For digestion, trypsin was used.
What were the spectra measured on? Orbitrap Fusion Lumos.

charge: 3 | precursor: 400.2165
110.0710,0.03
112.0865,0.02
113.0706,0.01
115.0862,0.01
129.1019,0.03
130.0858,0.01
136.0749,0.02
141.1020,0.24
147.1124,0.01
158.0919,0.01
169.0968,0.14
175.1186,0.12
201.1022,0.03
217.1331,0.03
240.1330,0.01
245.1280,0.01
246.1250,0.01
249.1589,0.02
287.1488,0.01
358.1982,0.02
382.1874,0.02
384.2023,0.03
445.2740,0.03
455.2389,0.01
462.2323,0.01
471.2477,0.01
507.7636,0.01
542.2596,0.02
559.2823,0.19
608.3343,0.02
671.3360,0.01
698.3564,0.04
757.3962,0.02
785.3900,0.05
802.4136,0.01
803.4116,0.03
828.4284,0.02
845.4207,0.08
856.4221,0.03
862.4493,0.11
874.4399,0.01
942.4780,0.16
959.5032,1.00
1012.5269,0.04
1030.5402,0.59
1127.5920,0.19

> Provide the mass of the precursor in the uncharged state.
1197.628 Da. Working: subtract the proton mass 1.00728 from the m/z, then multiply by 3.

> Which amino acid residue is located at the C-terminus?
R = arginine.

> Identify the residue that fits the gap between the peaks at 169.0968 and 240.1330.
Delta = 71.0362; match: alanine (A) (residue mass 71.0371).

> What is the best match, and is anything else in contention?
APAPFRPASER
Conf.: 0.99

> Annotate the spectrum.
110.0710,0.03 [?]
112.0865,0.02 [immonium R-NH3]
113.0706,0.01 [?]
115.0862,0.01 [?]
129.1019,0.03 [?]
130.0858,0.01 [?]
136.0749,0.02 [?]
141.1020,0.24 [a2]
147.1124,0.01 [?]
158.0919,0.01 [y1-NH3]
169.0968,0.14 [b2]
175.1186,0.12 [y1]
201.1022,0.03 [?]
217.1331,0.03 [internal PF-CO]
240.1330,0.01 [b3]
245.1280,0.01 [internal PF]
246.1250,0.01 [?]
249.1589,0.02 [?]
287.1488,0.01 [?]
358.1982,0.02 [y6(2+)]
382.1874,0.02 [?]
384.2023,0.03 [?]
445.2740,0.03 [?]
455.2389,0.01 [?]
462.2323,0.01 [y4]
471.2477,0.01 [y8-H2O(2+)]
507.7636,0.01 [?]
542.2596,0.02 [y5-NH3]
559.2823,0.19 [y5]
608.3343,0.02 [?]
671.3360,0.01 [?]
698.3564,0.04 [y6-NH3]
757.3962,0.02 [?]
785.3900,0.05 [?]
802.4136,0.01 [?]
803.4116,0.03 [?]
828.4284,0.02 [?]
845.4207,0.08 [y7-NH3]
856.4221,0.03 [?]
862.4493,0.11 [y7]
874.4399,0.01 [?]
942.4780,0.16 [y8-NH3]
959.5032,1.00 [y8]
1012.5269,0.04 [y9-H2O]
1030.5402,0.59 [y9]
1127.5920,0.19 [y10]